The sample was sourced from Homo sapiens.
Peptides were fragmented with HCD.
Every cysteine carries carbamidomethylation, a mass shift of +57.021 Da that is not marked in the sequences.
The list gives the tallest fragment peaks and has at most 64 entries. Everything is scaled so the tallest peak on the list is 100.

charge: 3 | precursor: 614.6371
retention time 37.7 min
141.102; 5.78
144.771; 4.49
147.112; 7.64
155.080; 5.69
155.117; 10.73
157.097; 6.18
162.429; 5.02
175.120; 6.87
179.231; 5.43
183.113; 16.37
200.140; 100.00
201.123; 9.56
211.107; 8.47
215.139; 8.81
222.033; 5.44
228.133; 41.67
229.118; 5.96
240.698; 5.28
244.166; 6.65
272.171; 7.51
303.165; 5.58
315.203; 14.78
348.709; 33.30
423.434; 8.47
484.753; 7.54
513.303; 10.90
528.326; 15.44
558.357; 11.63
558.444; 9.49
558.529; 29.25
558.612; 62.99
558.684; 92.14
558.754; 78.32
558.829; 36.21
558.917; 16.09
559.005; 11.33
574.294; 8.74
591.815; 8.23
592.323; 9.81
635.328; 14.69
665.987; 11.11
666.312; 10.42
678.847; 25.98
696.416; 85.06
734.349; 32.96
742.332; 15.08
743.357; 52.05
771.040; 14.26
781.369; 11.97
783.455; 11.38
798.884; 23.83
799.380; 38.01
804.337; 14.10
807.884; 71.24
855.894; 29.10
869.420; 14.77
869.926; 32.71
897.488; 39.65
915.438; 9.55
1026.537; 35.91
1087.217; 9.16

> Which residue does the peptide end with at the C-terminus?
The residue is lysine (K).

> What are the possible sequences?
#1 NLEESSGVENSPAGARPK	99%

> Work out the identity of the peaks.
y1 147.112, y2 244.166, y5 528.326, y7 696.416, y7^2 348.709, y8 783.455, y9 897.488, y10 1026.537, y12^2 591.815, y13^2 635.328, y14^2 678.847, y15^2 743.357, y16^2 807.884, b2 228.133, y15-H2O^2 734.349, y16-H2O^2 798.884, y16-NH3^2 799.380, b2-NH3 211.107, a2 200.140, int(GV) 157.097, int(VE-CO) 201.123, int(VE) 229.118, y12^2 13C 592.323

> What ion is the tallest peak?
m/z 200.140 corresponds to a2, i.e. the first 2 residues (NL), charge 1+, minus CO.

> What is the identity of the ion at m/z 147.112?
The peak at m/z 147.112 belongs to y1, i.e. the last residue (K), charge 1+.

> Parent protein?
Sec1 family domain-containing protein 1 (SCFD1, Q8WVM8), residues 293 to 310.

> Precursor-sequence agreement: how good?
Expected m/z 614.6378; deviation -1.1 ppm.